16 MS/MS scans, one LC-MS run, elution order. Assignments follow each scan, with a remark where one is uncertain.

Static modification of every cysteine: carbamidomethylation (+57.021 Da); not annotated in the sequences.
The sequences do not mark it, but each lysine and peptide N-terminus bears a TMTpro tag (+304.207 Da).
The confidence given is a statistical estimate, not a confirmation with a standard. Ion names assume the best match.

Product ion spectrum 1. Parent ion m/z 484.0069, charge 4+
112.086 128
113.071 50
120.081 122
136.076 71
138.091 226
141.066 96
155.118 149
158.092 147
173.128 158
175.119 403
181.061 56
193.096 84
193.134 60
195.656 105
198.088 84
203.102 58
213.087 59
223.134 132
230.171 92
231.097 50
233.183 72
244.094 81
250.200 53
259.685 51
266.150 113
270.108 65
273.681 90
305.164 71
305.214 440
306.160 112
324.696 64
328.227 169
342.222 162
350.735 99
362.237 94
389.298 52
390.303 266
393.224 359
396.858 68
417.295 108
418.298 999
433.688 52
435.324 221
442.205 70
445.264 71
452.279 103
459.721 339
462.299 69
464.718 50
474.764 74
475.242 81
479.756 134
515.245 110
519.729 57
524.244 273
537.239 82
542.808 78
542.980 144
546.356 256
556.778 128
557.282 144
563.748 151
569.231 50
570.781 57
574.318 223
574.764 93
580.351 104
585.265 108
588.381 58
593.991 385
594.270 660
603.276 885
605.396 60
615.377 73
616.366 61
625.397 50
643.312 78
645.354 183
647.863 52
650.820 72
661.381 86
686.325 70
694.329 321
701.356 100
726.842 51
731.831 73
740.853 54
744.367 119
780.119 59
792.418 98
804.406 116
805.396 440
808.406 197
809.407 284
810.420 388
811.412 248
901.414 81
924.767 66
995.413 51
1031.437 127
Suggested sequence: unidentified

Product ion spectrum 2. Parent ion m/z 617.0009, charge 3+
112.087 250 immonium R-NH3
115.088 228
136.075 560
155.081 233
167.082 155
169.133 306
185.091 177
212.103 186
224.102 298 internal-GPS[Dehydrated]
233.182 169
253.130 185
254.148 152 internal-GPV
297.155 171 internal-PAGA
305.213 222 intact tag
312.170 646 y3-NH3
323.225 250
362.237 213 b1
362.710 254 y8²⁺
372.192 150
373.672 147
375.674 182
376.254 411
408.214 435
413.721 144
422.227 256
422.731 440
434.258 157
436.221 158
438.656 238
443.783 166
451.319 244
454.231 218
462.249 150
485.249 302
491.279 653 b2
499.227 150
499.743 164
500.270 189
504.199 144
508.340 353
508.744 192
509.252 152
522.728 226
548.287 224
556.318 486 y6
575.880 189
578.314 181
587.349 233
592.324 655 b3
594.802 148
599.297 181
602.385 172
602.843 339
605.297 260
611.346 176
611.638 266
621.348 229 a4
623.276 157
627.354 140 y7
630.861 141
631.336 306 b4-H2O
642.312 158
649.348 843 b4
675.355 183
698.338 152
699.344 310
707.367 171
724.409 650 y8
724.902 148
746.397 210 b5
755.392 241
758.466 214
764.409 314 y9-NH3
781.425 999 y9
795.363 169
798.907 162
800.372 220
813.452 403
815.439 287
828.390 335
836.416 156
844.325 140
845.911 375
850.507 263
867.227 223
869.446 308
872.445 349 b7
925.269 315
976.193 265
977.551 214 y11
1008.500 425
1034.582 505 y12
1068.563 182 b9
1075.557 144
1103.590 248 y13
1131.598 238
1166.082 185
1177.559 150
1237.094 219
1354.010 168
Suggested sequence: GETGPS[Dehydrated]GPVGPAGAVGPR (confidence 0.90)
Calculated mass: 1847.9814 Da
Explained intensity: 35%
Species: Homo sapiens

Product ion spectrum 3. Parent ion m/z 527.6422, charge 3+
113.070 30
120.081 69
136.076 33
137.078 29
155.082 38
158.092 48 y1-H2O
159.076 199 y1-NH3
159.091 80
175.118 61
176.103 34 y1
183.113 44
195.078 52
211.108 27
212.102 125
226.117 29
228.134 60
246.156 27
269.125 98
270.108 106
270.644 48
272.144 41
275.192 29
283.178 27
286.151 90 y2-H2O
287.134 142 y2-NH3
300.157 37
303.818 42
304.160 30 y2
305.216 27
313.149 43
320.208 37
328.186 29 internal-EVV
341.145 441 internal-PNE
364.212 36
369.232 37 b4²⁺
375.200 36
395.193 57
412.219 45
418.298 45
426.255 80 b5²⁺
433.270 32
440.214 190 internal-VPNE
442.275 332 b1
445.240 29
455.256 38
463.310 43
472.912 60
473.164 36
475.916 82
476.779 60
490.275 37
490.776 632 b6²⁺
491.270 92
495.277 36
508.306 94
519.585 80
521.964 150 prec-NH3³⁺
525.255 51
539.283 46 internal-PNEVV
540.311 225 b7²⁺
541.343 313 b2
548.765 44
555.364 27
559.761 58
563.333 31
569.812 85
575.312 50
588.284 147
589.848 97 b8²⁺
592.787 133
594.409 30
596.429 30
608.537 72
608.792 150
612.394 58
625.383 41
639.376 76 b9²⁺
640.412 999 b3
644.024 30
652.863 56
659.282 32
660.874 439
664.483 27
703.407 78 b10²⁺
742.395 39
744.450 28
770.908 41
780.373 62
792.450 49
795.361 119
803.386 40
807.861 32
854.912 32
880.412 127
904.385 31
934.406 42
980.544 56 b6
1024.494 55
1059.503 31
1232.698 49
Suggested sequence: HVVPNEVVVQR[Deamidated] (confidence 0.90)
Calculated mass: 1579.9007 Da
Explained intensity: 49%

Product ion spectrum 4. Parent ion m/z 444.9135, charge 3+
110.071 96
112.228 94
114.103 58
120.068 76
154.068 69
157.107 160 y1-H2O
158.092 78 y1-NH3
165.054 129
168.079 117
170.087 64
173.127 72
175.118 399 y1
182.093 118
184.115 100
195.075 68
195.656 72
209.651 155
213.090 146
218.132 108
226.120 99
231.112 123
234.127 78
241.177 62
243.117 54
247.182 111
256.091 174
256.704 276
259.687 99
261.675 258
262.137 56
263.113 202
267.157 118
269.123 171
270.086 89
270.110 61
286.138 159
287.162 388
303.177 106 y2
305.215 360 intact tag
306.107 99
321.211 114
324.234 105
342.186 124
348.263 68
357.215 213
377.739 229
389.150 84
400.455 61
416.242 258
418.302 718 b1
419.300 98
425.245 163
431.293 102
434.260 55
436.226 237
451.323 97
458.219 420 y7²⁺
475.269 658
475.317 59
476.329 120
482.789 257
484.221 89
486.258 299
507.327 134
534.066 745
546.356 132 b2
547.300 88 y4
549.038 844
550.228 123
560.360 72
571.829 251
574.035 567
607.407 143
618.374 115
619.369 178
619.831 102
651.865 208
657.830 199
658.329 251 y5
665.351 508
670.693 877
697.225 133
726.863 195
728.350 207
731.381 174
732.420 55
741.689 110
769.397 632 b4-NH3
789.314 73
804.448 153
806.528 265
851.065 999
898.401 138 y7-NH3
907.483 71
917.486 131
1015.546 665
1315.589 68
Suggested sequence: LQEE[Dehydrated]MLQR (confidence 0.75); or LQE[Dehydrated]EMLQR (confidence 0.10); or another sequence or form (confidence 0.15)
Too few site-determining ions to place the modification firmly.
Species: Homo sapiens

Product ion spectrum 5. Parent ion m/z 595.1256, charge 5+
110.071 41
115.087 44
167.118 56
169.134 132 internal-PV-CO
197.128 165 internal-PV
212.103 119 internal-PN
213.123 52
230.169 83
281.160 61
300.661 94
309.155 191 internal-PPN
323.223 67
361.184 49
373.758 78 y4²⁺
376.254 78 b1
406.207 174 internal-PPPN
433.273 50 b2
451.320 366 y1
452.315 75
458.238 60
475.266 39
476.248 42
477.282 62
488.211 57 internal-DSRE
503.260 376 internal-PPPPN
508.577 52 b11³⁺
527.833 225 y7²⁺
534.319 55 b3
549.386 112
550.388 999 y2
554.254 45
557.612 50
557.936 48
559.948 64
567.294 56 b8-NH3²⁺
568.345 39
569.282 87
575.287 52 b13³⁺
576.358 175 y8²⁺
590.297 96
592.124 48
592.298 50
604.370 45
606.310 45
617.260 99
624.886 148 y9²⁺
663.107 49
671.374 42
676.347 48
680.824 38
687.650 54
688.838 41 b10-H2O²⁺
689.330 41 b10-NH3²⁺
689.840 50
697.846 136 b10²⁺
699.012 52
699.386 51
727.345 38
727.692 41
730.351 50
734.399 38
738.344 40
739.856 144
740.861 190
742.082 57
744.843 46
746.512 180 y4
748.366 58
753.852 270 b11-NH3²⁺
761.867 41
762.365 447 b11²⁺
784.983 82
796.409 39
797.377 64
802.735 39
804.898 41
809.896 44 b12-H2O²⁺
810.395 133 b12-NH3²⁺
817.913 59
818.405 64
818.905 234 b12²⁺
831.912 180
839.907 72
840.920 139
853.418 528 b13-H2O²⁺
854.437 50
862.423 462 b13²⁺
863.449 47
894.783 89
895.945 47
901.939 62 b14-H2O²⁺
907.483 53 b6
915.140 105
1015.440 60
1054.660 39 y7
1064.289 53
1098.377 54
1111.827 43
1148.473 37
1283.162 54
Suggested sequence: AGTR[Deamidated]TDSREDEISPPPPNPVVK (confidence 0.70); or AGTRTDSR[Deamidated]EDEISPPPPNPVVK (confidence 0.10); or another sequence or form (confidence 0.20)
Too few site-determining ions to place the modification firmly.

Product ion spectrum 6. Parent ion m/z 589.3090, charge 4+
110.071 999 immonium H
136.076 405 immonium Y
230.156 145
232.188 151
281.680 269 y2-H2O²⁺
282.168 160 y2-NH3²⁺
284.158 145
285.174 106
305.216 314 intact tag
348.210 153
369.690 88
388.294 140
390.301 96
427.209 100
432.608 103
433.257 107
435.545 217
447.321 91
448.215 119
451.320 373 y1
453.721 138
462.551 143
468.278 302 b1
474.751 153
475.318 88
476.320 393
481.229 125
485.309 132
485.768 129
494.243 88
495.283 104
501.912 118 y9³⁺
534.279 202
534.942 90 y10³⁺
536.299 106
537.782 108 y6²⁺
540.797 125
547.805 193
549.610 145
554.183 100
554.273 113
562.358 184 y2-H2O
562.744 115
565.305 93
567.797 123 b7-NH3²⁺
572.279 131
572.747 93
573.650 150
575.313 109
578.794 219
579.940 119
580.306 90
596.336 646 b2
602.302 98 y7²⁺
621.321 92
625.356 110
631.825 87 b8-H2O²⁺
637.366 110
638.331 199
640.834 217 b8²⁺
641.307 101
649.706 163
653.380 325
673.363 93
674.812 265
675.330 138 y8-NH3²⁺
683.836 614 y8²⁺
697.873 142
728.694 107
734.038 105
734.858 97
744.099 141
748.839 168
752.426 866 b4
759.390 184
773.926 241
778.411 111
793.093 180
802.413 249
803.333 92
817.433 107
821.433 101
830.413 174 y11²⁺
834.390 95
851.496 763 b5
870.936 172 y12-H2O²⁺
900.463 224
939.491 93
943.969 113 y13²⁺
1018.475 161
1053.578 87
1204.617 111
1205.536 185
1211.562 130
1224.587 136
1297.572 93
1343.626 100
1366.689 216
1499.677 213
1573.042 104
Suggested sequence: YQVGVHYELTEEEK plus a sodium ion in place of a proton (+21.982 Da), site not determined (confidence 0.90)
Species: Homo sapiens

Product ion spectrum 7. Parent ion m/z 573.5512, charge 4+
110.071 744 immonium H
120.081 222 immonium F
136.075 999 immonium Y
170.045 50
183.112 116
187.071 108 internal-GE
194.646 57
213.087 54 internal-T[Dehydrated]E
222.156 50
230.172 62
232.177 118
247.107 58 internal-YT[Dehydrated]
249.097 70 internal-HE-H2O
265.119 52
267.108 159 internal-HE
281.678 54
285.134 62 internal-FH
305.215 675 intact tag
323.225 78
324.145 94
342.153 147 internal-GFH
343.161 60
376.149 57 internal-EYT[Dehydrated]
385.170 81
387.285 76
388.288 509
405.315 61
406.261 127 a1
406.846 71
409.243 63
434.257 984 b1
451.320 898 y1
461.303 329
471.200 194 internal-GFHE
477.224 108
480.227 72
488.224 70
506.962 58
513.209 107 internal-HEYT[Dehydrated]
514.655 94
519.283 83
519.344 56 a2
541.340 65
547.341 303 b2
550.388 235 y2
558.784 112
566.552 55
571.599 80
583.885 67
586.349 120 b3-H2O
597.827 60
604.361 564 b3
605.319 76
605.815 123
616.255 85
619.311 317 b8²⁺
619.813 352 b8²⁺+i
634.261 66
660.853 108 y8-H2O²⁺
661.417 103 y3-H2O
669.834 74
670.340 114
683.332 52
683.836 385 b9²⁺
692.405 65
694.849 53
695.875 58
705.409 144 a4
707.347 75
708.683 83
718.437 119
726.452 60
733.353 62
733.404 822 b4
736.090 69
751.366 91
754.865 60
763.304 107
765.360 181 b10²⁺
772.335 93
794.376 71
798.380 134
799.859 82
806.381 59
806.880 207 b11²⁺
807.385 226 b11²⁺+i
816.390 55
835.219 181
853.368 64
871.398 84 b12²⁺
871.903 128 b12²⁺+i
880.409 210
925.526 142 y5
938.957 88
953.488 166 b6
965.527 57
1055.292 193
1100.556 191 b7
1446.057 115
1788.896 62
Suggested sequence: ELGEYGFHEYT[Dehydrated]EVK (confidence 0.80); or ELGEYGFHEYTE[Dehydrated]VK (confidence 0.05)
Too few site-determining ions to place the modification firmly.
Species: Homo sapiens

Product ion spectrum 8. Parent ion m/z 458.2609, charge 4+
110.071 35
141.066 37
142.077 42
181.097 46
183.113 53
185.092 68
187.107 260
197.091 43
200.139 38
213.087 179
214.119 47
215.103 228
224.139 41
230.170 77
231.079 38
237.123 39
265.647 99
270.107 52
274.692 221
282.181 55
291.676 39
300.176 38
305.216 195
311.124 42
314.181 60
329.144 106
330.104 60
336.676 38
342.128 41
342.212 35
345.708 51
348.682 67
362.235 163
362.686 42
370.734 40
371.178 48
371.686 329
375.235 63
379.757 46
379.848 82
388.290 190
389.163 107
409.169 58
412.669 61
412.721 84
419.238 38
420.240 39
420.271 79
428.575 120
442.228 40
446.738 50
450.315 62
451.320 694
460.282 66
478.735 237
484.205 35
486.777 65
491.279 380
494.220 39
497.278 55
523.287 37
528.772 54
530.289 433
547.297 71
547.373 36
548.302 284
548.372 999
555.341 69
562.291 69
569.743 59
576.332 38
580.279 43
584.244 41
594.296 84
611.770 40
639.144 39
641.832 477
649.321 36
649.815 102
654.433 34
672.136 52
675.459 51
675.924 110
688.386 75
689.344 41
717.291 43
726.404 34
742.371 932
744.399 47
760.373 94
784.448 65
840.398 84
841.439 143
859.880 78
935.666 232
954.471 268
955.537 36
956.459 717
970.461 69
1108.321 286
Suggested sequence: no peptide assigned

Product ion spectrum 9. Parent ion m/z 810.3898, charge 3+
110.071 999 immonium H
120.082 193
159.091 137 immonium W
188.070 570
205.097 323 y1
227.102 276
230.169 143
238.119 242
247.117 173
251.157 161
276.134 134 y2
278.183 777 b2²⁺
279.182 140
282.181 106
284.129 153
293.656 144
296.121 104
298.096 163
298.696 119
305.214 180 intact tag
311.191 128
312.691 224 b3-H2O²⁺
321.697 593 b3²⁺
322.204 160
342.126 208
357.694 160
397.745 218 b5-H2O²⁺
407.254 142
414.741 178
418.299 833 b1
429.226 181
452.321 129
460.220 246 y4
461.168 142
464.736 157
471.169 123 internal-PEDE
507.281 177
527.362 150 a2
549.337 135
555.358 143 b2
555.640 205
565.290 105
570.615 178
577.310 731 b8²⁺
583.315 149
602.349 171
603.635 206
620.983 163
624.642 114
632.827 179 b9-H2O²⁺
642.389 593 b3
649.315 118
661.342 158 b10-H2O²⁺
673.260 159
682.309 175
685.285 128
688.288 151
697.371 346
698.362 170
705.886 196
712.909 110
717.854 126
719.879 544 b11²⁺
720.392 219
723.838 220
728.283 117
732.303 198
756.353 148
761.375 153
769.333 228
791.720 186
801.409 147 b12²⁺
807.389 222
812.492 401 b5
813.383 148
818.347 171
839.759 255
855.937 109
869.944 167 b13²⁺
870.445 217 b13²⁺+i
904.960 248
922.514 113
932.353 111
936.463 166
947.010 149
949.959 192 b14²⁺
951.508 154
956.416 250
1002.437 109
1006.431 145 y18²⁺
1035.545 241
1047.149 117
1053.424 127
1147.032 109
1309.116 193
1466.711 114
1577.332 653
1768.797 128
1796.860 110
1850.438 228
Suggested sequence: LHSLGPEDEGVYHCAPSAW (confidence 0.99)
Calculated mass: 2428.1442 Da
Explained intensity: 39%
Species: Homo sapiens

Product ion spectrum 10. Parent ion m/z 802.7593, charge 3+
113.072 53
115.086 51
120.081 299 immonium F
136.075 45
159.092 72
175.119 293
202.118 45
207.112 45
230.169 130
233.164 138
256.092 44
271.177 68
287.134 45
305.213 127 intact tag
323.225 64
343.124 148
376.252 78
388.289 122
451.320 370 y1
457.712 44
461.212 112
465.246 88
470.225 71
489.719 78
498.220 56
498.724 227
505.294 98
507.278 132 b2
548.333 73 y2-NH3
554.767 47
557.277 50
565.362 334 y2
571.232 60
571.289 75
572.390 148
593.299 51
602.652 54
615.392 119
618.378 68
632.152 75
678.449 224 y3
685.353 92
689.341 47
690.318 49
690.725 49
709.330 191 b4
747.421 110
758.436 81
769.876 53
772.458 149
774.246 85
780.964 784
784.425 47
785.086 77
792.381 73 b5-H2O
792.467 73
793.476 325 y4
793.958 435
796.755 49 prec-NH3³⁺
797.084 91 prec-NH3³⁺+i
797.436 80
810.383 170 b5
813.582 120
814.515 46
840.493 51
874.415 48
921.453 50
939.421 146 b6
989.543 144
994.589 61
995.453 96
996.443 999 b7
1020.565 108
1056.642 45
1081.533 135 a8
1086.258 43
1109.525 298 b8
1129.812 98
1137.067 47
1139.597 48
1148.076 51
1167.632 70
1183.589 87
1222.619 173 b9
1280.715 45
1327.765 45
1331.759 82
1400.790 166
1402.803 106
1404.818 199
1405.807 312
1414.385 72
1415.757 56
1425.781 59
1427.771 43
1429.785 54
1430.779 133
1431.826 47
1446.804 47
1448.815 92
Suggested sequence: SDSDTEGLLFSRDLNK via the M+1 peak (confidence 0.70); or SDSDTEGLLFSRDLN[Deamidated]K (confidence 0.20)
Deamidation and a 13C precursor both add about 1 Da.
Species: Homo sapiens

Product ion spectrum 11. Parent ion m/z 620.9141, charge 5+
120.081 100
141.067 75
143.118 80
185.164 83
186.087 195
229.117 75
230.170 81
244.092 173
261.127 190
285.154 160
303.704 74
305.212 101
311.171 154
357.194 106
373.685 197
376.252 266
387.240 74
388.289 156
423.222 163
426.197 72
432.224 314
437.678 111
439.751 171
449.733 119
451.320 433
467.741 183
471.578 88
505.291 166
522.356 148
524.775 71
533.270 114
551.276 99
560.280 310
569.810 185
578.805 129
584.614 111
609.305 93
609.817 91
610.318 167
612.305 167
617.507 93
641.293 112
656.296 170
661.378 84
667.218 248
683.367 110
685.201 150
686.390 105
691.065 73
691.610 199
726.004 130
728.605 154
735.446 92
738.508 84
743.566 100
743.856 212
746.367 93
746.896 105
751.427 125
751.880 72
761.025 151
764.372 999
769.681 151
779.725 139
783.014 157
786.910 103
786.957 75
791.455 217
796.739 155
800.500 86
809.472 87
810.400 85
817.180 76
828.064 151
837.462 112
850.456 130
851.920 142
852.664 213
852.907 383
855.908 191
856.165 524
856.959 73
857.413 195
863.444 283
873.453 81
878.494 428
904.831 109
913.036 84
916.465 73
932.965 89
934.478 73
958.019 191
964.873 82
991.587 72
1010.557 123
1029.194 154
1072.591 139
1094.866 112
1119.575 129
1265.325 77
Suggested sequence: unknown

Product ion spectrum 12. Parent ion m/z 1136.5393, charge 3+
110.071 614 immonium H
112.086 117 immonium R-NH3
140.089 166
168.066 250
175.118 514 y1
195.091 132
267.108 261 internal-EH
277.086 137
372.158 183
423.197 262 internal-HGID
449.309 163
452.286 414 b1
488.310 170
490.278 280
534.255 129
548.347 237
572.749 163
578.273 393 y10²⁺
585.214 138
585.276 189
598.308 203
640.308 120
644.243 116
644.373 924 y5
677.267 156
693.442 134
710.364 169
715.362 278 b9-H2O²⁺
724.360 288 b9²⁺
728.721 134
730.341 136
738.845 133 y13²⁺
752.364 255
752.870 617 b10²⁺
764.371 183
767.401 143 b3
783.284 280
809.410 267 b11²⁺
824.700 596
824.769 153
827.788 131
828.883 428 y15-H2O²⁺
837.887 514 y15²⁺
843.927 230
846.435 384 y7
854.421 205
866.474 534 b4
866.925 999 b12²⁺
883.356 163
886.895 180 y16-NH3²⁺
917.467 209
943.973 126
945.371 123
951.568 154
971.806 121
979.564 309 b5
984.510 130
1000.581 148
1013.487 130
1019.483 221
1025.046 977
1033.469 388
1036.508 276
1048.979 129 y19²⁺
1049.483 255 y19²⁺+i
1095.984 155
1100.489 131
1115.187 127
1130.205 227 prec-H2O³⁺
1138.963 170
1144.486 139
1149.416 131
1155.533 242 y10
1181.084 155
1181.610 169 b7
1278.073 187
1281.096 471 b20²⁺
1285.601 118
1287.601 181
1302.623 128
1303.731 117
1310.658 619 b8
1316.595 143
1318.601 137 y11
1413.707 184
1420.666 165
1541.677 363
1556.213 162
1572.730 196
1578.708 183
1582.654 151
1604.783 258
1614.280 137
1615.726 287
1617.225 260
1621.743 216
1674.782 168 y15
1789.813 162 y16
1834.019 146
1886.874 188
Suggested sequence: FWEVISDEHGIDPTGTYHGDSDLQLDR via the M+1 peak (confidence 0.90)
Calculated mass: 3405.6074 Da
Explained intensity: 45%

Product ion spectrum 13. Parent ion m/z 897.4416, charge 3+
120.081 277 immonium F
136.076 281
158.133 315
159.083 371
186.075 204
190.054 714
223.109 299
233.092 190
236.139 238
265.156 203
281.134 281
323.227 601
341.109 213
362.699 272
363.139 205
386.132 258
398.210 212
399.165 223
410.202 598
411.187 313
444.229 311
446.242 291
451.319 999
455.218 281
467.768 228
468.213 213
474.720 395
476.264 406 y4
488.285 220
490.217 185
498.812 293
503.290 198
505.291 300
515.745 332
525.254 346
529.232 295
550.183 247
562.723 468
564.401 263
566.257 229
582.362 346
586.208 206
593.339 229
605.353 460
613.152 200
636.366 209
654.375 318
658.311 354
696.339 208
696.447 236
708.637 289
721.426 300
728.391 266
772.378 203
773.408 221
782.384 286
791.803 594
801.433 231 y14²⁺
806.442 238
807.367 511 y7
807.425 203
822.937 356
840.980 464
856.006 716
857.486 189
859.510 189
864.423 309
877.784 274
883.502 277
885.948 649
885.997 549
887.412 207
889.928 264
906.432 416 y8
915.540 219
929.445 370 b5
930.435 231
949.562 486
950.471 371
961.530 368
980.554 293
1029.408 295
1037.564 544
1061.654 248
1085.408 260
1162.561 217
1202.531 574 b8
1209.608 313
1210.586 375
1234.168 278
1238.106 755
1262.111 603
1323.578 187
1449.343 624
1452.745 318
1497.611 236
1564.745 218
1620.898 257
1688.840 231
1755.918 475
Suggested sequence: TSCEFTGDILRTPVSEDMLGR via the M+2 peak (confidence 0.45); or another sequence or form (confidence 0.55)

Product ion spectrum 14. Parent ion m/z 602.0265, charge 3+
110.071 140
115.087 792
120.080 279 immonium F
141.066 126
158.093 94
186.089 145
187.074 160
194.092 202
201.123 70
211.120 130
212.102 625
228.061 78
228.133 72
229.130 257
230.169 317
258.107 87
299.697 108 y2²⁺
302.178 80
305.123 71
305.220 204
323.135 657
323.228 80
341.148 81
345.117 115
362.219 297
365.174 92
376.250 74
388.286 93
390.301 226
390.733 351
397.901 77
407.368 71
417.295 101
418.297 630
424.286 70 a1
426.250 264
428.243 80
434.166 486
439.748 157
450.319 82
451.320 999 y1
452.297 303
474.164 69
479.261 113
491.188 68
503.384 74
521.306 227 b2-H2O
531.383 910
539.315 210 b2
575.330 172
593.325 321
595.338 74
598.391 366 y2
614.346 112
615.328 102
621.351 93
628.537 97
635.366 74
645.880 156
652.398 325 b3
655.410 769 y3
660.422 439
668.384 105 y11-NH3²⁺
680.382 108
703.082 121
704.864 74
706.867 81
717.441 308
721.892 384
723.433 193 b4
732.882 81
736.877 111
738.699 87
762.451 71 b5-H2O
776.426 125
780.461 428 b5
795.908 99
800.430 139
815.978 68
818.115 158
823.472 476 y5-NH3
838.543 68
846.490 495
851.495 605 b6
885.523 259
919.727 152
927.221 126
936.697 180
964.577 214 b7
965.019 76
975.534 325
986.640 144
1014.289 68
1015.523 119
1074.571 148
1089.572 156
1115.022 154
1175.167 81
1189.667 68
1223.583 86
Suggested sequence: FSLAGALNAGFK (confidence 0.99)
Calculated mass: 1803.0540 Da
Explained intensity: 26%
Species: Homo sapiens

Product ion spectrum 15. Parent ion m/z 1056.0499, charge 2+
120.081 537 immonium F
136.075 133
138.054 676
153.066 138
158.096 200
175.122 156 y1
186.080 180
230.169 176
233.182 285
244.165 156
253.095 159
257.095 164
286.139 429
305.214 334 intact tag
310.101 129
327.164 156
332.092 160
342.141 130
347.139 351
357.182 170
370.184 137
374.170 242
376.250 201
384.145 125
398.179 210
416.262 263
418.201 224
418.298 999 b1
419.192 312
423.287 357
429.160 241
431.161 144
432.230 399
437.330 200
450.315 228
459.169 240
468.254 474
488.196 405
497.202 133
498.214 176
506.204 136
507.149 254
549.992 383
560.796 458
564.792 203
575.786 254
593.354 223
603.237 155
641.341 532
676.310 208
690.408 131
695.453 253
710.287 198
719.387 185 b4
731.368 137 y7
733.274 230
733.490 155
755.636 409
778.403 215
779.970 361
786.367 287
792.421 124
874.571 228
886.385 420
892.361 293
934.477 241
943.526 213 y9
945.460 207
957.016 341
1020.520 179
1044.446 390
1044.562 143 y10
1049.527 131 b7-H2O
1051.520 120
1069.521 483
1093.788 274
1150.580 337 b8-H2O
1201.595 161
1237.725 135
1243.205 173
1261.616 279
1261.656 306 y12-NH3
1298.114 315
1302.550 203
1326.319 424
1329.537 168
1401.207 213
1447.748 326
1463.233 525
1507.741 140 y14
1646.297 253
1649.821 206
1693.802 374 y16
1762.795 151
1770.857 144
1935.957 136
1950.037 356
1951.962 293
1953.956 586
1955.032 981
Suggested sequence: LADDNFSTIVAAVEEGR (confidence 0.80); or another sequence or form (confidence 0.20)

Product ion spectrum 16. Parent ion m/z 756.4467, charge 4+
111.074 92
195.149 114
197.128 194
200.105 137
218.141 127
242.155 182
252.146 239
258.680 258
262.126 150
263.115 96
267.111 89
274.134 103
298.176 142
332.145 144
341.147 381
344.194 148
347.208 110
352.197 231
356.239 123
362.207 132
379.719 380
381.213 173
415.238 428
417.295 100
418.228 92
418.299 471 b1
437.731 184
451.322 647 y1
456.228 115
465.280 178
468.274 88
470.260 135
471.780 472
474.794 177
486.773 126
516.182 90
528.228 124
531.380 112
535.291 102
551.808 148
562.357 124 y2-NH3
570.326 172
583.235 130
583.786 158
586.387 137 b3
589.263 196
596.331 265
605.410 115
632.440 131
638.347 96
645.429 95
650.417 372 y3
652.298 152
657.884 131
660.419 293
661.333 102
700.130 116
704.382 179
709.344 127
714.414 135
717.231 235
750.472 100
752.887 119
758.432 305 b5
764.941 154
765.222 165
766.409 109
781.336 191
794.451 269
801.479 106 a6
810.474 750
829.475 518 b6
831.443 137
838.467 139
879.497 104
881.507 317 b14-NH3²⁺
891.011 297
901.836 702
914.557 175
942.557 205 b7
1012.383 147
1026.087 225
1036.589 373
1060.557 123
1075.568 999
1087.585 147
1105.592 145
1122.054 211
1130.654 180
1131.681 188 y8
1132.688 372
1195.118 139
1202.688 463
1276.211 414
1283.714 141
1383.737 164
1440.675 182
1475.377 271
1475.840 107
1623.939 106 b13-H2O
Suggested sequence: LPAGDALLQMITIHLPSPVTAQK (confidence 0.90)
Calculated mass: 3021.7546 Da
Explained intensity: 17%
Species: Homo sapiens

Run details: The biological material was derived from Homo sapiens. Sample conditions: run type: fraction series; material: spinal cord tissue; extract: high-pH reversed-phase peptide fraction; fraction: 62. Digest: trypsin. Data were collected with HCD fragmentation on Orbitrap Astral.